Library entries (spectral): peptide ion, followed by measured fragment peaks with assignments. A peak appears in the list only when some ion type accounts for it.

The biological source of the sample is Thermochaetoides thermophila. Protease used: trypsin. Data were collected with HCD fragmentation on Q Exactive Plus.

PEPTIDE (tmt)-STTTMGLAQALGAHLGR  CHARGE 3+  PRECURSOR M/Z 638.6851
104.053 27 immonium M
110.071 50 immonium H
171.112 21 int(GL)
172.107 21 int(AQ-CO)
175.118 64 y1
200.102 102 int(AQ)
230.170 67 tag ion
232.140 61 y2
241.644 48 y4^2
266.124 25 int(GAH)
271.139 32 int(AQA)
305.674 50 y6^2
345.223 56 y3
362.216 45 y7^2
397.734 34 y8^2
453.251 65 y9-NH3^2
482.282 82 y4
501.286 21 b3-H2O
519.296 43 b3
553.319 71 y5
592.346 20 a4
602.333 73 b4-H2O
610.340 537 y6
620.344 250 b4
723.426 420 y7
751.385 133 b5
794.462 450 y8
808.406 999 b6
893.492 83 a7
905.496 114 y9-NH3
921.489 318 b7
922.514 331 y9
976.530 55 y10-NH3
992.526 244 b8
993.549 275 y10
1120.594 88 b9
1163.660 43 y12
1191.624 34 b10
Reliability: 99%